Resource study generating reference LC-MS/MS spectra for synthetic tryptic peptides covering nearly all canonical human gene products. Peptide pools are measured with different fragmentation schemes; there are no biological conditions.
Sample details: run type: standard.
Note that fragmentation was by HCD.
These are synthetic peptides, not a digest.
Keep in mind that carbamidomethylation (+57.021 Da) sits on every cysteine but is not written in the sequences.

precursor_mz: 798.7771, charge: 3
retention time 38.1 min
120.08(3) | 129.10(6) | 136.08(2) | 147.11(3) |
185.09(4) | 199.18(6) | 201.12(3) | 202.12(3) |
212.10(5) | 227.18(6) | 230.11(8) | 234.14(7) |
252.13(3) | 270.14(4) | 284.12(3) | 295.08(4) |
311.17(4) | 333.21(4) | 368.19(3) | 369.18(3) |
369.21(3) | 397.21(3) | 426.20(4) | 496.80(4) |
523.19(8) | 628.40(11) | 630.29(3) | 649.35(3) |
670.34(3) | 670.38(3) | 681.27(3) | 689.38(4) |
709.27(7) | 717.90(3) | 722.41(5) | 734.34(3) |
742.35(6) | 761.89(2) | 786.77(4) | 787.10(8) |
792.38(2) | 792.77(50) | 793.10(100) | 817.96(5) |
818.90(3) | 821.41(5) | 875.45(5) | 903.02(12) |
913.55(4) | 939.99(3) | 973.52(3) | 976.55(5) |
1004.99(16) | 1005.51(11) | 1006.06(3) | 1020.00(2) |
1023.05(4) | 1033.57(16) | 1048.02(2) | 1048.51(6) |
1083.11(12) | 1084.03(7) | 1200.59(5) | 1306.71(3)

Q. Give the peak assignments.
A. 147.11 = y1, 234.14 = y2, 333.21 = y3, 628.40 = y6, 496.80 = y9²⁺, 1306.71 = y13, 717.90 = y14²⁺, 817.96 = y16²⁺, 903.02 = y18²⁺, 976.55 = y19²⁺, 1033.57 = y21²⁺, 689.38 = y21³⁺, 1083.11 = y22²⁺, 722.41 = y22³⁺, 230.11 = b2, 129.10 = y1-H2O, 212.10 = b2-H2O, 311.17 = b3-H2O, 368.19 = b4-H2O, 369.18 = b4-NH3, 426.20 = b5-NH3, 630.29 = b7-NH3, 761.89 = b16-NH3²⁺, 818.90 = b17-NH3²⁺, 875.45 = b18-NH3²⁺, 973.52 = b20-NH3²⁺, 1023.05 = b21-NH3²⁺, 202.12 = a2, 792.77 = parent-H2O³⁺, 793.10 = parent-NH3³⁺, 201.12 = int TV, 120.08 = imm F

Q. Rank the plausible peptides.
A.
1. QTVGGFGLSIKGGAEHNIPVVVSK: very strong